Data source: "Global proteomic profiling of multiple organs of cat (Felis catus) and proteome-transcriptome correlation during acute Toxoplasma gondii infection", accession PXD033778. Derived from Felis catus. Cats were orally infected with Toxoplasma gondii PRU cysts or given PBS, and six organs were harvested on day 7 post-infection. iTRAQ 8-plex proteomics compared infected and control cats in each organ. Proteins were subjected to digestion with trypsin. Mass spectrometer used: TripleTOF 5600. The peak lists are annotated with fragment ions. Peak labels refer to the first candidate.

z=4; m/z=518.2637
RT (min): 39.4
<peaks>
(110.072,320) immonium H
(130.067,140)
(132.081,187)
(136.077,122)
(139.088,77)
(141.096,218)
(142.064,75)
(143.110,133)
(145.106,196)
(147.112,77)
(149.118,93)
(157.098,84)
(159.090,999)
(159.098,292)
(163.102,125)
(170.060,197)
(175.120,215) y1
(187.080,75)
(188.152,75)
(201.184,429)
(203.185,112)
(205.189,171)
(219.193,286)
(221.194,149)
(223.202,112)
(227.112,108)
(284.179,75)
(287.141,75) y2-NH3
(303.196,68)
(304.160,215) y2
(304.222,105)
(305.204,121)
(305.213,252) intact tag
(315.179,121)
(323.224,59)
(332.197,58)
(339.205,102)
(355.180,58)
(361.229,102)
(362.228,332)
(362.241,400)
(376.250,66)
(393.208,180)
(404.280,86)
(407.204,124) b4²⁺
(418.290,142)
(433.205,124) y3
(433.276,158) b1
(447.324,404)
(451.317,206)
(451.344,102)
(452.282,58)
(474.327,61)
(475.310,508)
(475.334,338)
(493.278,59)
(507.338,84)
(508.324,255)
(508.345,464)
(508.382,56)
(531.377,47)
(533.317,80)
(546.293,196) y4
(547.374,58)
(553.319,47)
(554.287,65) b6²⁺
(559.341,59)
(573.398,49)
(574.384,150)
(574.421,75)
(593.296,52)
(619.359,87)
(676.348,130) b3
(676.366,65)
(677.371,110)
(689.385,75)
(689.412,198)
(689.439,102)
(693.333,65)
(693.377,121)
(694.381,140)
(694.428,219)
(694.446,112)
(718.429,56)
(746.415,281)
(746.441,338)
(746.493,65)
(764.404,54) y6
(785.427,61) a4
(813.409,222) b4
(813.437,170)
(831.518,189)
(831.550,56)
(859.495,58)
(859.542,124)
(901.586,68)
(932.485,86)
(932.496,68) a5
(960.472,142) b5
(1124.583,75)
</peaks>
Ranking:
  (itraq8)-QQDHFFQAAFLEER - probable
Modified residues: an iTRAQ 8-plex tag on the N-terminus | Residues the ladder does not order: Q2-D3, Q7-A8, A9-F10